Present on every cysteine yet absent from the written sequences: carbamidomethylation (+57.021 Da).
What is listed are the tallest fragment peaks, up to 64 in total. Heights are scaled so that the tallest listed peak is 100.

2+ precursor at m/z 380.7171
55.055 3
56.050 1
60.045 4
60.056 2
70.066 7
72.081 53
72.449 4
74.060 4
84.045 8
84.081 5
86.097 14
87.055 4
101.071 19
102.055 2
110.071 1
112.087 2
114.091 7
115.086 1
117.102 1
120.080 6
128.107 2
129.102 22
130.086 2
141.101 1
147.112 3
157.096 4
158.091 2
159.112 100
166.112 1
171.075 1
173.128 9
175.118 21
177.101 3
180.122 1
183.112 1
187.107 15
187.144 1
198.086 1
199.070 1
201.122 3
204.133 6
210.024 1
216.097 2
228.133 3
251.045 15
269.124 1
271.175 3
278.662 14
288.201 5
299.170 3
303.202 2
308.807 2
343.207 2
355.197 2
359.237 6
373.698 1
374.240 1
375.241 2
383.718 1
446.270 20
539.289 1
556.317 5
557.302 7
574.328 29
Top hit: SVQSALR 99%
Modifications: none | Calculated monoisotopic mass: 759.4239 Da | Explained intensity: 70% | Bond coverage: 5 of 6 | Source protein: Small ribosomal subunit protein uS3 (rpsC, A0A0K2G9M2) | Position in protein: 136-142 | Species: Nitrospira moscoviensis | Observed mass: 759.420 Da | Order not shown by the fragments: S1-V2
Assigned peaks:
a1	60.045
imm(V)	72.081
imm(Q-NH3)	84.045
imm(L/I)	86.097
imm(Q)	101.071
imm(R-NH3)	112.087
y1-NH3	158.091
a2	159.112
y1	175.118
b2	187.107
internal-QS-H2O	198.086
internal-QS	216.097
internal-VQ	228.133
y2-NH3	271.175
y5-H2O++	278.662
y2	288.201
y3	359.237
y4	446.270
y5-H2O	556.317
y5-NH3	557.302
y5	574.328

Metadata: Source species: Nitrospira moscoviensis. The sample: run type: fraction series; strain: M-1; genome: NZ_CP011801.1; material: cells; medium: NOB mineral salts medium with nitrite; setting: membrane bioreactor, steady state; extract: soluble protein fraction, high pH reversed-phase fractionated; fraction: high pH fraction 8. Cleavage enzyme: trypsin. The instrument used was Q Exactive.